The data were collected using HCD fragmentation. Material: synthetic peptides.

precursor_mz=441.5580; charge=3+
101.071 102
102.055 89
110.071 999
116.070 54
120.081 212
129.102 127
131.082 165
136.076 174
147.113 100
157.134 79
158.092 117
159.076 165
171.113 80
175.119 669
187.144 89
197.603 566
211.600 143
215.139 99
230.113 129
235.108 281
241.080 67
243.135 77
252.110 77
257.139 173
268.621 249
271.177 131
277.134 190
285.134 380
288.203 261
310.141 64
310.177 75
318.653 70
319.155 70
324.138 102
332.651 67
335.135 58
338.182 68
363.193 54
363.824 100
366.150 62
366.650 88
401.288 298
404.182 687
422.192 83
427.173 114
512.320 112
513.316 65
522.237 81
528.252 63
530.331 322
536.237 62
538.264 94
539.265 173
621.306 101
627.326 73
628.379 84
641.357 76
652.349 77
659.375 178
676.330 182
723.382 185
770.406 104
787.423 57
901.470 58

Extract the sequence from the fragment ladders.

The neutral mass is 1321.652 Da for the 3+ precursor at m/z 441.5580.

y ladder from the C-terminus, baseline water + proton = 19.018:
y1 175.119: +156.101 = R
y2 288.203: +113.084 = L/I
y3 401.288: +113.085 = L/I
y4 530.331: +129.043 = E
y5 659.375: +129.044 = E
y6 787.423: +128.048 = Q
y7 901.470: +114.047 = N
Beyond the last y ion, up to the whole peptide (MH+): 421.19 = an open gap

Start at 1.007 (a proton) and follow the b series from the N-terminus:
b2 285.134: +284.127 = a gap, perhaps F + H
b3 422.192: +137.058 = H
b4 536.237: +114.045 = N

Together the steps give [284.127]HNQEELLR, with each open stretch written as its mass. Mass does not tell L from I, so L stands for either.

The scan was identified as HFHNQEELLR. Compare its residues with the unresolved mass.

- HF: calculated 284.127, observed 284.127
Whole peptide: calculated 1321.653 Da, measured 1321.652.

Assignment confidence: almost certain
Explained peaks:
y1 +R	175.119
y2 +L	288.203
y3 +L	401.288
y4 +E	530.331
y5 +E	659.375
y6 +Q	787.423
y7 +N	901.470
b2 +HF	285.134
b3 +H	422.192
b3²⁺	211.600
b4 +N	536.237
b4²⁺	268.621
b5²⁺ +Q	332.651
y1-NH3	158.092
y2-NH3	271.177
y4-H2O	512.320
y5-H2O	641.357
y6-NH3	770.406
b3-H2O	404.182
b5-NH3²⁺	324.138
a2	257.139
int(EL-CO)	215.139
int(EL)	243.135
int(HN)	252.110
immonium Q	101.071
immonium E	102.055
immonium H	110.071
immonium F	120.081